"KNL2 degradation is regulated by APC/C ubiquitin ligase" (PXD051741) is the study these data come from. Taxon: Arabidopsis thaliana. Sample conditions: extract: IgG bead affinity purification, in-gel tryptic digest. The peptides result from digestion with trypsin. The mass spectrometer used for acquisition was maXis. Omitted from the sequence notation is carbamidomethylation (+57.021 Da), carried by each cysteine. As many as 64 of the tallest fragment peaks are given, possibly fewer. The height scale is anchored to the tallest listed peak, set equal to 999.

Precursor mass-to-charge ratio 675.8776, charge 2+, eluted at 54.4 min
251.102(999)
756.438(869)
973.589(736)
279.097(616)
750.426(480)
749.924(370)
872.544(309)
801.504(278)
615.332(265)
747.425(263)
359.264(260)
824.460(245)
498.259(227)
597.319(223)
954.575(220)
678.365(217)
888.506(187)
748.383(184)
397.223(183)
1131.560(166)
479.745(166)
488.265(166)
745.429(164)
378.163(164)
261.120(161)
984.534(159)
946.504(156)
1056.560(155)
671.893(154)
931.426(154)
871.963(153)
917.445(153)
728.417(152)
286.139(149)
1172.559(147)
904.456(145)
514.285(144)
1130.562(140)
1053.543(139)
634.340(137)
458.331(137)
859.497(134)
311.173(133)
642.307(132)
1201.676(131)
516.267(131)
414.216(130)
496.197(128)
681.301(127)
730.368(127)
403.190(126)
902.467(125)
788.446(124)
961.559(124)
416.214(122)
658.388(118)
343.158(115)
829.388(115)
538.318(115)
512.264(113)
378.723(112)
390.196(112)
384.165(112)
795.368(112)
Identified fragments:
- a2, 251.10
- y9, 973.59
- b2, 279.10
- y8, 872.54
- y7, 801.50
- y3, 359.26
- b3, 378.16
- y4, 458.33
Proposed sequence: DYVTAETLVLVK [99%]
PTMs: none
Precursor mass error: -2.7 ppm
Explained intensity: 26%
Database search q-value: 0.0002
Observed mass: 1349.741 Da
Residues the ladder does not order: D1-Y2, E6-L8, L10-K12